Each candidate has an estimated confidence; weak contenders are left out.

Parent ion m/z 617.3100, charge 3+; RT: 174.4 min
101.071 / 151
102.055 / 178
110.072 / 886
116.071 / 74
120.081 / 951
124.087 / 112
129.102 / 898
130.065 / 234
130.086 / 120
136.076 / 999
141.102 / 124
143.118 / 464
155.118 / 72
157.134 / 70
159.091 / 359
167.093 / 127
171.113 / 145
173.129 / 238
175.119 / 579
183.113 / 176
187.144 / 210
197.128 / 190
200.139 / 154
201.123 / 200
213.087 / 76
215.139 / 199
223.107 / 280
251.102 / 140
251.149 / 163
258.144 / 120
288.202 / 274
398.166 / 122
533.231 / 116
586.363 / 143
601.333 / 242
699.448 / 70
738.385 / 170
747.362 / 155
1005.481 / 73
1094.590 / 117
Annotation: 136.08 = Imm-Y; 110.07 = Imm-H; 175.12 = y1; 288.20 = y2; 601.33 = y10-H2O(2+); 102.06 = Imm-E; 101.07 = a2; 586.36 = y5; 699.45 = y6
Rank 1: GAHYSN(deam)EVYELAQVLR (likely, 70%); alternatively GAHYSNEVYELAQVLR with an M+1 precursor (unlikely, 20%)
Either deamidation, or the instrument picked a heavier isotope.
From protein: GTPase IMAP family member 1 (GIMAP1, Q8WWP7)
Protein positions: 217-232
Organism: Homo sapiens
Observed mass: 1848.908 Da

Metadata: Source species: Homo sapiens. The study maps proteome changes in primary human peripheral blood mononuclear cells upon inflammatory stimulation and subsequent dexamethasone treatment. This dataset holds the cytoplasmic protein fraction of untreated control cells from three donors, each analysed as four subsamples with two runs each. Enzyme used for proteolysis: trypsin. Peptides were fragmented with HCD.